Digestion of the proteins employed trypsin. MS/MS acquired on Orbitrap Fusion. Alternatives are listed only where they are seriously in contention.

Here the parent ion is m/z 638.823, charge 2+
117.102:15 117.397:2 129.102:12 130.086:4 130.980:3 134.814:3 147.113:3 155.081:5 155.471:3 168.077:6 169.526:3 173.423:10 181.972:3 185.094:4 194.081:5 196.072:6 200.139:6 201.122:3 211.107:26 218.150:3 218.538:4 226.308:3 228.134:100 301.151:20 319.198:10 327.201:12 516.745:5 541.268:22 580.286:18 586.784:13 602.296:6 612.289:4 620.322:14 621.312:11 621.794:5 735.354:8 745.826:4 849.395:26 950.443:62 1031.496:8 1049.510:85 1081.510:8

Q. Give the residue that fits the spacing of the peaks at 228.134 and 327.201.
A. Gap of 99.067 observed, consistent with residue mass 99.068 for valine (V).

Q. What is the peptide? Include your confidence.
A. VQVTNDTAETAK, probability 99%

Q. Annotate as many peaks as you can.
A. 147.113 (y1), 218.150 (y2), 319.198 (y3), 620.322 (y6), 735.354 (y7), 849.395 (y8), 950.443 (y9), 1049.510 (y10), 228.134 (b2), 327.201 (b3), 129.102 (y1-H2O), 130.086 (y1-NH3), 201.122 (y2-NH3), 1031.496 (y10-H2O), 516.745 (y10-NH3++), 580.286 (y11-H2O++), 211.107 (b2-NH3), 200.139 (a2)

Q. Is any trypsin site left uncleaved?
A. The peptide contains none.